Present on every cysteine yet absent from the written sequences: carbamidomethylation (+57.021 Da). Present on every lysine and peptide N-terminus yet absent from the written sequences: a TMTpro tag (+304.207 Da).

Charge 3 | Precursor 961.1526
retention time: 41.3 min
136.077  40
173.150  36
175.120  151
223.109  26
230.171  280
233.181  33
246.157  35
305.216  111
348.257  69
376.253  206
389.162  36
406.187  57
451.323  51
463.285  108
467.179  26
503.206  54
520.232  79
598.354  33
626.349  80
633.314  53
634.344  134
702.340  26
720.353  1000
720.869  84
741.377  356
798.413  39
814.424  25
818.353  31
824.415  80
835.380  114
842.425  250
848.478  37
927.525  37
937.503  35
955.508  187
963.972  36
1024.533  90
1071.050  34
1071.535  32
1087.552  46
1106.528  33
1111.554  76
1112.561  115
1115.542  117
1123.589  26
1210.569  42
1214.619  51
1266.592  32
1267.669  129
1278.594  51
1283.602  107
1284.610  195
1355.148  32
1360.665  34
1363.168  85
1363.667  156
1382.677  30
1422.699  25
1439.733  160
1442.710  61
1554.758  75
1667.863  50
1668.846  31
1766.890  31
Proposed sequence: ASYDTLCVLDGDKDSINCAR, 0.99
Formula: C108[13C]14H199N29[15N]4O42S2
Calculated mass: 2880.4243 Da
Precursor mass error: +4.1 ppm
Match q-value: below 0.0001
Labelled peaks:
ion	m/z
immonium Y	136.077
y1	175.120
y2	246.157
tag ion	305.216
a1	348.257
b1	376.253
y3-NH3	389.162
y3	406.187
b2	463.285
int. SYDT	467.179
y4-NH3	503.206
y4	520.232
a3	598.354
b3	626.349
y5	633.314
y8++	634.344
y6-H2O	702.340
y6	720.353
b4	741.377
a5	814.424
y7-NH3	818.353
b5-H2O	824.415
y7	835.380
b5	842.425
b6-H2O	937.503
b6	955.508
y14++	963.972
y16++	1071.050
a7	1087.552
b7	1115.542
b8	1214.619
y8	1267.669
y10-NH3	1422.699
y10	1439.733
b10	1442.710
y11	1554.758
y12	1667.863
y13	1766.890

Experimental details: The analysed material came from Mus musculus. Experimental condition: material: medial prefrontal cortex. Digestion of the proteins employed trypsin. MS/MS acquired on Orbitrap Fusion Lumos.